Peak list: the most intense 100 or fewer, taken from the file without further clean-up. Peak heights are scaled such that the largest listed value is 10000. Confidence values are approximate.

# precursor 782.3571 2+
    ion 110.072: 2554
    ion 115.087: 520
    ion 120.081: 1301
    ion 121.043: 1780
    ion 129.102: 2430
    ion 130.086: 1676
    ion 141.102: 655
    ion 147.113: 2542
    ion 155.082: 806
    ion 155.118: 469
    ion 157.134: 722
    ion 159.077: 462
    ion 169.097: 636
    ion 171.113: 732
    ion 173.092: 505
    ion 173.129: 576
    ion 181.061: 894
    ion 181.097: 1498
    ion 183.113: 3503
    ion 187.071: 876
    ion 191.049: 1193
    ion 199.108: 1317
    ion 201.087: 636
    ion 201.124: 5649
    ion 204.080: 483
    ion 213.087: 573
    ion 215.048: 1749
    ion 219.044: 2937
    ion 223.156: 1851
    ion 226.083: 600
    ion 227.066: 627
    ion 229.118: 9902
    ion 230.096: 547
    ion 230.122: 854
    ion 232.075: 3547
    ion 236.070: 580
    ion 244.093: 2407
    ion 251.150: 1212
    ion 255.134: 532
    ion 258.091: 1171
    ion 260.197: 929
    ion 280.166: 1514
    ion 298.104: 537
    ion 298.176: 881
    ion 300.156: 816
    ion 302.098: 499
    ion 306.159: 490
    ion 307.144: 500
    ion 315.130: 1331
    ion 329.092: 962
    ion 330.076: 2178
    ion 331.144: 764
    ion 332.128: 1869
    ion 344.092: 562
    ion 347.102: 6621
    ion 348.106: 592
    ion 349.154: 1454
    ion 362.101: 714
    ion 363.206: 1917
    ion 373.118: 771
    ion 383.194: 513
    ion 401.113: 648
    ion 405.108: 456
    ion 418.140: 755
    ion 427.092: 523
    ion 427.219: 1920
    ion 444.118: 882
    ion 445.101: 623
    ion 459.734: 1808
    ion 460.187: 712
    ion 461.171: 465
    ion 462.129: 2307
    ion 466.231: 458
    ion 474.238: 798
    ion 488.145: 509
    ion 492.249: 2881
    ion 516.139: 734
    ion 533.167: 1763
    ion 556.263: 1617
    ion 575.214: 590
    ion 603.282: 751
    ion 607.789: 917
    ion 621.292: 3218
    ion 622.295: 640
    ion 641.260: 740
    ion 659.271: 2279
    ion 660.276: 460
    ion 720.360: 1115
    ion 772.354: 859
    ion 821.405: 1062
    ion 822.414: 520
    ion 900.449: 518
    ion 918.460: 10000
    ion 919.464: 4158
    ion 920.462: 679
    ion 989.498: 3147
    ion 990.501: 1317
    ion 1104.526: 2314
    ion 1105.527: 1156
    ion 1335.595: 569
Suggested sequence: IDCQDAPTVEECIK (prob. 0.99)
Precursor mass error: +2.6 ppm; Matched intensity: 60%; Bond coverage: 12 of 13; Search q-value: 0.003; Residues whose order the peaks leave open: I1-D2
Peaks accounted for:
| m/z | ion |
|---|---|
| 147.113 | y1+ |
| 260.197 | y2+ |
| 363.206 | y3+ |
| 492.249 | y4+ |
| 621.292 | y5+ |
| 720.360 | y6+ |
| 821.405 | y7+ |
| 918.460 | y8+ |
| 459.734 | y8++ |
| 989.498 | y9+ |
| 1104.526 | y10+ |
| 1335.595 | y12+ |
| 229.118 | b2+ |
| 332.128 | b3+ |
| 460.187 | b4+ |
| 575.214 | b5+ |
| 129.102 | y1-H2O+ |
| 130.086 | y1-NH3+ |
| 474.238 | y4-H2O+ |
| 603.282 | y5-H2O+ |
| 900.449 | y8-H2O+ |
| 607.789 | y11-H2O++ |
| 201.124 | a2+ |
| 280.166 | PTV-H2O internal |
| 298.176 | PTV internal |
| 315.130 | QDA internal |
| 344.092 | EEC-H2O internal |
| 347.102 | DCQ internal |
| 362.101 | EEC internal |
| 418.140 | CQDA internal |
| 427.219 | PTVE internal |
| 461.171 | VEEC internal |
| 462.129 | DCQD internal |
| 556.263 | PTVEE internal |
| 659.271 | PTVEEC internal |
| 230.122 | b2+ M+1 |
| 348.106 | DCQ internal M+1 |
| 622.295 | y5+ M+1 |
| 660.276 | PTVEEC internal M+1 |
| 822.414 | y7+ M+1 |
| 919.464 | y8+ M+1 |
| 920.462 | y8+ M+2 |
| 990.501 | y9+ M+1 |
| 1105.527 | y10+ M+1 |

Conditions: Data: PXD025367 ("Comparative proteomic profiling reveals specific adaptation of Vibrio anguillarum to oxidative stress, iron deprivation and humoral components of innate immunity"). Experimental condition: organism: Vibrio anguillarum. The digest was prepared with trypsin. Spectra were recorded on Q Exactive using HCD fragmentation.